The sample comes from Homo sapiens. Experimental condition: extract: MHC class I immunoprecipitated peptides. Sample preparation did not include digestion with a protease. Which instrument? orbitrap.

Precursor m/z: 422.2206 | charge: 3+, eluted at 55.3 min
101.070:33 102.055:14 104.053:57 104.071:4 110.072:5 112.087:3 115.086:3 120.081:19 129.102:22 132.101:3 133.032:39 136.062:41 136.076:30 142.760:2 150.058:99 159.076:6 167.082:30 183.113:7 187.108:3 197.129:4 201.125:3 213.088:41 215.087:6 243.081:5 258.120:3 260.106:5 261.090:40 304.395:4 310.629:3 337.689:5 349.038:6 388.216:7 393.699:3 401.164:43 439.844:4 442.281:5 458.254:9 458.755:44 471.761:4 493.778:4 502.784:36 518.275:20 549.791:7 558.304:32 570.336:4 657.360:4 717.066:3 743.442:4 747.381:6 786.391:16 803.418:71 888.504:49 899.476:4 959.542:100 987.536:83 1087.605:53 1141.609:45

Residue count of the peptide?
It contains 10 residues.

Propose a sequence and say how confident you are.
1. RVFDREIAQM, secure

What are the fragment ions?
{"a_8": 959.542, "y_1": 150.058, "b_8": 987.536, "b_6": 803.418, "immonium M": 104.053, "b_7++": 458.755, "y_2-NH3": 261.090, "immonium Q": 101.070, "b_9++": 558.304, "b_4": 518.275, "immonium F": 120.081, "b_6-NH3": 786.391, "immonium E": 102.055, "b_9-NH3++": 549.791, "y_6": 747.381, "b_5++": 337.689, "y_2-H2O": 260.106, "b_7-NH3": 899.476, "b_6-NH3++": 393.699, "immonium R-NH3": 112.087}

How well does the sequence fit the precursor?
The calculated value is m/z 422.2204, and the resulting error is +0.5 ppm.

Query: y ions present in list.
y1 and y6.